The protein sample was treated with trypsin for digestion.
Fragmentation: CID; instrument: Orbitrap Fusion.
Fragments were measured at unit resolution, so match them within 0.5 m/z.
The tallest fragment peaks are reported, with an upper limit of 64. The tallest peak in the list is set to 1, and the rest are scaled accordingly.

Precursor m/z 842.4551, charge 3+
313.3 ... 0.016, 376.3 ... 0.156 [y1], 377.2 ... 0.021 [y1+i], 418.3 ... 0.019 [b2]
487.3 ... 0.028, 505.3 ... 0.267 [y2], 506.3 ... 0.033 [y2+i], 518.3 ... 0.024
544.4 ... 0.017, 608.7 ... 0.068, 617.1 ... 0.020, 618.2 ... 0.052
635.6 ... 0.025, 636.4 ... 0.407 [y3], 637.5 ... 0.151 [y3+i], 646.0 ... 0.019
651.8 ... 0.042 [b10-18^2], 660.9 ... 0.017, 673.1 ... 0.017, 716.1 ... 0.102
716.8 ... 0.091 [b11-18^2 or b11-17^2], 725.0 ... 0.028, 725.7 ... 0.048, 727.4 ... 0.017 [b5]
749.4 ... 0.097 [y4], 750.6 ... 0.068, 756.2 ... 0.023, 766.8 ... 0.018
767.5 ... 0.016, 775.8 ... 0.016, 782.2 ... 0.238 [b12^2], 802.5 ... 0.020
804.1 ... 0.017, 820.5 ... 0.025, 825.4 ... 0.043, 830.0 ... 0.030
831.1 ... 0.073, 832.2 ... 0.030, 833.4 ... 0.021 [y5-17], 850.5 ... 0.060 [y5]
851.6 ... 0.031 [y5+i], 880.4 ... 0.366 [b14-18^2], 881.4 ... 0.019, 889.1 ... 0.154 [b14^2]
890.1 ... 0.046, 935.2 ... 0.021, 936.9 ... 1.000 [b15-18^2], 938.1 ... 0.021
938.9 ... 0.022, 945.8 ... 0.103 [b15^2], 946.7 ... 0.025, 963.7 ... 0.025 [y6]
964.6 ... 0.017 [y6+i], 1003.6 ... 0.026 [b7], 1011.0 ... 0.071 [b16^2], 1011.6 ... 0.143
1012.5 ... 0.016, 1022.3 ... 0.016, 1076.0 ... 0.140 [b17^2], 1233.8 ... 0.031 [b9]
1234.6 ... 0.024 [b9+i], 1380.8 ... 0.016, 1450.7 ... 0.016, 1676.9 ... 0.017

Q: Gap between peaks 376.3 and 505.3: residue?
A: Gap 129.0: glutamate (E), residue mass 129.0.

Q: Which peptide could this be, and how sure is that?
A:
1) (+229.16)-TSPPDYLTESELITLMEK(+229.16) (99%)

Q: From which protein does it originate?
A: DNA topoisomerase (PAPYR_3320, A0ABQ8UNE0), residues 476 to 493.